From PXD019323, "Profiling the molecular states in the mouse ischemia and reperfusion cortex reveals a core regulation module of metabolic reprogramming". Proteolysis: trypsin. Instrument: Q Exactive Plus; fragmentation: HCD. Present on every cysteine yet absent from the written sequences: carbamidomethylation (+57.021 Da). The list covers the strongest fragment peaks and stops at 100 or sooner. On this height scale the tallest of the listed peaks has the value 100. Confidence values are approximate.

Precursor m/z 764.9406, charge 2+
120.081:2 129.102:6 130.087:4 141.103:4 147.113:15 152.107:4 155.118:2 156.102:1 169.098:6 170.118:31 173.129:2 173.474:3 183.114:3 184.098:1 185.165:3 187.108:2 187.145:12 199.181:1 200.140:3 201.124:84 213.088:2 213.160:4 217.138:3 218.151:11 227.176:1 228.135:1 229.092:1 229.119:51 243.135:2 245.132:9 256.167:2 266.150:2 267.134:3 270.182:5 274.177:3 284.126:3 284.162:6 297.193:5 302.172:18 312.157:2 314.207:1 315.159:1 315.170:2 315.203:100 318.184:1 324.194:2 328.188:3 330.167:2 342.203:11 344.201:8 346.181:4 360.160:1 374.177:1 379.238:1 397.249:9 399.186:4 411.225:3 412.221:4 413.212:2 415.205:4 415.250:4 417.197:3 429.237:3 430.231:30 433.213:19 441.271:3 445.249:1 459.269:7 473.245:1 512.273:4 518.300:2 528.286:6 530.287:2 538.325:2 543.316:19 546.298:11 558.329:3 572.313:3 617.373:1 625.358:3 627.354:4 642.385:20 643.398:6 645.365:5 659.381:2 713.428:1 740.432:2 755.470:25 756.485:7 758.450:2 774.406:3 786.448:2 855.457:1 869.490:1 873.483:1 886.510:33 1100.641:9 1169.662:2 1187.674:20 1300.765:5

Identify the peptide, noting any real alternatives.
{"DLLSK(+86.04)MLVIDPAK": "fairly high"}

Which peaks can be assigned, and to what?
129.102 y1-H2O, 130.087 y1-NH3, 141.103 int(PA-CO), 147.113 y1, 169.098 int(PA), 185.165 int(LV-CO), 199.181 int(LL-CO), 200.140 y2-H2O, 201.124 a2, 213.088 int(DP), 213.160 int(LV), 217.138 int(ML-CO), 218.151 y2, 227.176 int(LL), 229.119 b2, 245.132 int(ML), 274.177 int(SK(+86.04)-CO), 284.126 int(DPA), 284.162 int(SK(+86.04)-H2O), 297.193 y3-H2O, 302.172 int(SK(+86.04)), 314.207 a3, 315.203 y3, 318.184 int(K(+86.04)M-CO), 324.194 b3-H2O, 328.188 int(VID), 342.203 b3, 344.201 int(MLV), 346.181 int(K(+86.04)M), 411.225 b4-H2O, 412.221 y4-H2O, 415.205 int(SK(+86.04)M-H2O), 429.237 b4, 430.231 y4, 433.213 int(SK(+86.04)M), 441.271 int(LVID), 543.316 y5, 546.298 int(LSK(+86.04)M), 558.329 int(K(+86.04)MLV), 625.358 b5-H2O, 642.385 y6, 755.470 y7, 774.406 b6, 869.490 b7-H2O, 886.510 y8, 1100.641 y9, 1169.662 y10-H2O, 1187.674 y10, 1300.765 y11